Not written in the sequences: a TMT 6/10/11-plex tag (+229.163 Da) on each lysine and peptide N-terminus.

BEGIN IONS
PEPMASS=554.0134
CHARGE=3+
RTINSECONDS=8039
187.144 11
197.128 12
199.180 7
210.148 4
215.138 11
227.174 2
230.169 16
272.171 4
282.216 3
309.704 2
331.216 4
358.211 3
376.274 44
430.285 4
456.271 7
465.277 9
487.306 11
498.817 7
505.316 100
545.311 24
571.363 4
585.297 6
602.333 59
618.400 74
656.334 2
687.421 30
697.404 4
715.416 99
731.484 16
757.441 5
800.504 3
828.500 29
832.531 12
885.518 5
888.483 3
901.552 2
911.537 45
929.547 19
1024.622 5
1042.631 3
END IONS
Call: TVDGLLTLIEK
ID confidence: almost certain
PTMs: only the fixed ones; Elemental formula: C70[13C]8H136N14[15N]2O22; Monoisotopic mass: 1659.0224 Da; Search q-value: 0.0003; Source protein: Cullin-4A (Cul4, Q5BI50)
Annotated peaks: 505.316 (y2) | 715.416 (b5) | 618.400 (y3) | 602.333 (b4) | 911.537 (b7-18) | 376.274 (y1) | 687.421 (a5) | 828.500 (b6) | 545.311 (b3) | 929.547 (b7) | 731.484 (y4) | 230.169 (intact tag) | 197.128 (LT-18 internal) | 832.531 (y5) | 187.144 (LT-28 internal) | 215.138 (LT internal) | 487.306 (y2-18) | 199.180 (LL-28 internal) | 1024.622 (b8-18) | 430.285 (b2) | 331.216 (b1) | 697.404 (b5-18) | 1042.631 (b8) | 800.504 (a6) | 901.552 (a7) | 309.704 (y3^2) | 227.174 (LL internal)

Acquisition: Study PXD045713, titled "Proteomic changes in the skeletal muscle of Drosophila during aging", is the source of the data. The sample under study is from Drosophila melanogaster. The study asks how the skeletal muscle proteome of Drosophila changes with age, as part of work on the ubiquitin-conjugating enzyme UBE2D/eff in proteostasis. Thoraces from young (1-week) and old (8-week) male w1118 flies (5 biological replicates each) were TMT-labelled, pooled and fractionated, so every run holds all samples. Recorded for this sample: run type: fraction series; strain: w1118; material: thorax (skeletal muscle), male; mixed conditions: age 1 week and 8 weeks; fraction: 4. Cleaved with trypsin. Run on Orbitrap Fusion, fragmented with HCD.